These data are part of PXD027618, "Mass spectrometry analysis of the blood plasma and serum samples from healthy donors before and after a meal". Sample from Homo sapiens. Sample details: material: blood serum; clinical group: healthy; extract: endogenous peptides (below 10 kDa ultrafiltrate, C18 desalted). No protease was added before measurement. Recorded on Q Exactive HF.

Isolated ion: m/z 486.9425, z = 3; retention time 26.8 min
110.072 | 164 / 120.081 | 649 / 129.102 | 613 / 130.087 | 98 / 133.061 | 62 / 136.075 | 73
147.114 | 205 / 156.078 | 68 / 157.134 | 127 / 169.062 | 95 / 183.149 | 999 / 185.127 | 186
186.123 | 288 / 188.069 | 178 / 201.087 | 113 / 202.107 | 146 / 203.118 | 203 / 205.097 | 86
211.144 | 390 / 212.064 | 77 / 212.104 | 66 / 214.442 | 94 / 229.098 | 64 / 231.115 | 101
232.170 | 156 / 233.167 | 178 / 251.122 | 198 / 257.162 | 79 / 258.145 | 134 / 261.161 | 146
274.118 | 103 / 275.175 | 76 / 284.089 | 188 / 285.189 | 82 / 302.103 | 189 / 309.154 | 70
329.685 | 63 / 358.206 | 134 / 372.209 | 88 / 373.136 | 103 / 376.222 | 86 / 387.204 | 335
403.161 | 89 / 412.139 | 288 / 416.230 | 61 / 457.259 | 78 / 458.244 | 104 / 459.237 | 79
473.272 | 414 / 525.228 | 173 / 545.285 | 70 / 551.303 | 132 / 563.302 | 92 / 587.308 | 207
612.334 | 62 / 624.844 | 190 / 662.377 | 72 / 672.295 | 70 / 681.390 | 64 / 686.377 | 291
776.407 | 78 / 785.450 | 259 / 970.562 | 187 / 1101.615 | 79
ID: PLFMGKVVNPTQK (prob. 99%)
Modifications: none | Formula: C67H111N17O17S | Monoisotopic mass: 1457.8065 Da | Error: -0.5 ppm | Share of listed intensity explained: 58% | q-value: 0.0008 | Species: Homo sapiens | Neutral mass: 1457.806 Da | Order taken from the database: none
Fragment annotation: 120.081 [imm. F] | 129.102 [y1-H2O] | 130.087 [y1-NH3] | 147.114 [y1] | 183.149 [a2] | 186.123 [int GK] | 211.144 [b2] | 212.104 [int NP] | 233.167 [int LF-CO] | 257.162 [y2-H2O] | 258.145 [y2-NH3] | 261.161 [int LF] | 275.175 [y2] | 285.189 [int GKV] | 358.206 [b3] | 376.222 [y3] | 416.230 [int MGKV] | 457.259 [y8^2] | 473.272 [y4] | 551.303 [y10^2] | 587.308 [y5] | 624.844 [y11^2] | 681.390 [y12^2] | 686.377 [y6] | 785.450 [y7] | 970.562 [y9] | 1101.615 [y10]